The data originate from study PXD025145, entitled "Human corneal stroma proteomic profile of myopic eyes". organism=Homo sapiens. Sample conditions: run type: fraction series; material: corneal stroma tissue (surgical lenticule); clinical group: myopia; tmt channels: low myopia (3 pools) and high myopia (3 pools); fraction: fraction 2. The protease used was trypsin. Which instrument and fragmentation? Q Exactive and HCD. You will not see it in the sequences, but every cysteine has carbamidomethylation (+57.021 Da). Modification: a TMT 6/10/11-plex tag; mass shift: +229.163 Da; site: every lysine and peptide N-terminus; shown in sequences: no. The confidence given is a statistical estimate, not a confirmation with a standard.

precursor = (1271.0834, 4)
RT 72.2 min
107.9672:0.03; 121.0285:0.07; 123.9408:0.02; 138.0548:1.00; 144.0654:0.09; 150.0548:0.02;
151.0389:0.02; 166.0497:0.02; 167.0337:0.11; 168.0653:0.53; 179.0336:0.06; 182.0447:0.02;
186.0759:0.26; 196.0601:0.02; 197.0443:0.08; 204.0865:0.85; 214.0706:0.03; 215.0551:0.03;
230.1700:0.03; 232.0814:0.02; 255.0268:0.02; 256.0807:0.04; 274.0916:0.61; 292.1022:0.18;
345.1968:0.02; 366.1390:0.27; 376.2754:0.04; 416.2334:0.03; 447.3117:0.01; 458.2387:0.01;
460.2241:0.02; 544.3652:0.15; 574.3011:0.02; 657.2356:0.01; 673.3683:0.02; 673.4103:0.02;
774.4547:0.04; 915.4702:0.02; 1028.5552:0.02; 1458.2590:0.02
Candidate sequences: no reliable match
Neutral mass: 5080.304 Da